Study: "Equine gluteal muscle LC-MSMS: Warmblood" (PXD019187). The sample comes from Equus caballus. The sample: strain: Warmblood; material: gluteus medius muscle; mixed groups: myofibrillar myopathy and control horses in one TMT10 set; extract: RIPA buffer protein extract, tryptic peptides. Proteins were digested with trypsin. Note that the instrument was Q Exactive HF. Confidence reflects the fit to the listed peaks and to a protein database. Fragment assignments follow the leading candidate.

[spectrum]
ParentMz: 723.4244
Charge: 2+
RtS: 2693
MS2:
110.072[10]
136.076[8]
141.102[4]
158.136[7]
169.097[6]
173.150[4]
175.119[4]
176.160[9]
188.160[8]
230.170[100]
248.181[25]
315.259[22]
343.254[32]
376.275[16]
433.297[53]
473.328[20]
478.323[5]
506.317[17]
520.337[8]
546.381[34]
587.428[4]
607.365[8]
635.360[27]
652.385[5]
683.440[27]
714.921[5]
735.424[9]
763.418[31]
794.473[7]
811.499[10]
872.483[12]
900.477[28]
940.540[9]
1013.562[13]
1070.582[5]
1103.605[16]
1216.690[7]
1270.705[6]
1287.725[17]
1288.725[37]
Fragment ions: y1+ +K(+229.16) = 376.275 | y2+ +G = 433.297 | y3+ +L = 546.381 | y4+ +H = 683.440 | y5+ +Q = 811.499 | y6+ +E = 940.540 | y7+ +Y = 1103.605 | b1+ +(+229.16)-L = 343.254 | b2+ +Y = 506.317 | b3+ +E = 635.360 | b4+ +Q = 763.418 | b5+ +H = 900.477 | b6+ +L = 1013.562 | b7+ +G = 1070.582 | y5-NH3+ = 794.473 | a1+ = 315.259 | a2+ = 478.323 | a3+ = 607.365 | a4+ = 735.424 | a5+ = 872.483 | p-NH3++ = 714.921 | immonium H = 110.072 | immonium Y = 136.076 | whole tag = 230.170
Ranked matches: {"(+229.16)-LYEQHLGK(+229.16)": 0.99}
Mods: a TMT 6/10/11-plex tag on the N-terminus and a TMT 6/10/11-plex tag on K8
Theoretical neutral mass: 1444.8444 Da
Precursor mass error: -7.0 ppm
Share of listed intensity explained: 74%
Bonds covered: 7 of 7
Precursor neutral mass: 1444.834 Da
Residues whose order the peaks leave open: none